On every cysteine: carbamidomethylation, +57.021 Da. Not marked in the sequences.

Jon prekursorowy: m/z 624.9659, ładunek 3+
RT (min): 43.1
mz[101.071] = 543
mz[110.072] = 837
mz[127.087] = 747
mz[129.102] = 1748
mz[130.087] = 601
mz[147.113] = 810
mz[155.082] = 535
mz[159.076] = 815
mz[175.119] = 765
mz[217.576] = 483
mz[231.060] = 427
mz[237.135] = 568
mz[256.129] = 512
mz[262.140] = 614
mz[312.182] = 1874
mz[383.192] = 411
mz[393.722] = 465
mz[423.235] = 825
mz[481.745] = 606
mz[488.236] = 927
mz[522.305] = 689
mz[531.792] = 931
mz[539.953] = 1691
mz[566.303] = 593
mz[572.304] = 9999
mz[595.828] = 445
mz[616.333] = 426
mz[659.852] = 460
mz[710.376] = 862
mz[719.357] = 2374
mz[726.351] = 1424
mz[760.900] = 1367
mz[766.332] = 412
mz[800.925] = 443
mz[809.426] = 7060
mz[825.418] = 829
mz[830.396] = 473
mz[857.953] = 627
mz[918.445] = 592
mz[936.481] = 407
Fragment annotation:
| m/z | ion |
|---|---|
| 101.07 | immonium Q |
| 129.10 | y1-H2O |
| 130.09 | y1-NH3 |
| 147.11 | y1 |
| 231.06 | b2 |
| 262.14 | y2 |
| 393.72 | y7++ |
| 488.24 | y4 |
| 616.33 | y5 |
Best candidate: DDDQKIEQDGIKPEDK
How sure: very likely
Formula: C77H125N21O33
Calculated monoisotopic mass: 1871.8749 Da
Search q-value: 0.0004

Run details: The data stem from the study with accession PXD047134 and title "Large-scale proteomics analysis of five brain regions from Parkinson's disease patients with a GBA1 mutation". Source species: Homo sapiens. Experimental condition: material: brain tissue; clinical group: idiopathic Parkinson's disease. Peptides were produced with trypsin as the protease. Which instrument and fragmentation? Q Exactive HF and HCD.